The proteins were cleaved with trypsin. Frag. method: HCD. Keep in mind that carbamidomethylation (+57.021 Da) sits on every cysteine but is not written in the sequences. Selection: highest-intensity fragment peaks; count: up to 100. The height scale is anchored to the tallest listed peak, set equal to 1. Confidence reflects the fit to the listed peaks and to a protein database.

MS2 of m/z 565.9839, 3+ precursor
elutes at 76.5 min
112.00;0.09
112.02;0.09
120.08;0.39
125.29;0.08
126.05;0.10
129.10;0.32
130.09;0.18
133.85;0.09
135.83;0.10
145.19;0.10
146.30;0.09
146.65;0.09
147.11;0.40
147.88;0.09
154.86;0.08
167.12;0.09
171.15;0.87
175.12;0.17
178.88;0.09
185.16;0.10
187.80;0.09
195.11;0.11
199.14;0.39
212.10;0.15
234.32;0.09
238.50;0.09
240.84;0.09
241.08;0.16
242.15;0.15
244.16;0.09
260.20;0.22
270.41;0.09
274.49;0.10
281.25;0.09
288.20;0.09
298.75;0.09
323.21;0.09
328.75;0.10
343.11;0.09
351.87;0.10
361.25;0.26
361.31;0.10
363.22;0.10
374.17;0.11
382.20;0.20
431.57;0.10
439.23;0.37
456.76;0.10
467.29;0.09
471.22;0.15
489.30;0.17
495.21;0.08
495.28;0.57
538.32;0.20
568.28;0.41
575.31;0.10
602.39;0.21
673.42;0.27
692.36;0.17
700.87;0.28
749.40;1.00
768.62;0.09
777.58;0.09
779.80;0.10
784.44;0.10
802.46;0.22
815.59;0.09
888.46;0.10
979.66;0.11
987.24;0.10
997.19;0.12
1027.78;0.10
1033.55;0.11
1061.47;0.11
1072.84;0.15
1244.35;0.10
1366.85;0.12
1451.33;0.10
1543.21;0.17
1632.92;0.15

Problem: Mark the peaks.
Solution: y1 +K at 147.11, y2 +L at 260.20, y3 +T at 361.25, y4 +Q at 489.30, y5 +L at 602.39, y6 +A at 673.42, y7 +E at 802.46, y12(2+) at 700.87, y13(2+) +P at 749.40, b2 +VV at 199.14, y1-18 at 129.10, y1-17 at 130.09, y8-18(2+) at 456.76, y12-17(2+) at 692.36, a2 at 171.15, internal-PFE at 374.17, internal-PPPF at 439.23, internal-PPFE at 471.22, internal-PPPFE at 568.28, imm(F) at 120.08

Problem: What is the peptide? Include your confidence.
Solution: VVPPPFEQEALQTLK
Estimated probability: 0.99

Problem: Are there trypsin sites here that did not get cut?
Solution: Zero.

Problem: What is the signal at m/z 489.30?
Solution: The ion at m/z 489.30 is y4, corresponding to the last 4 residues (QTLK), charge 1+.

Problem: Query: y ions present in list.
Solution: y1, y2, y3, y4, y5, y6, y7, y12 and y13.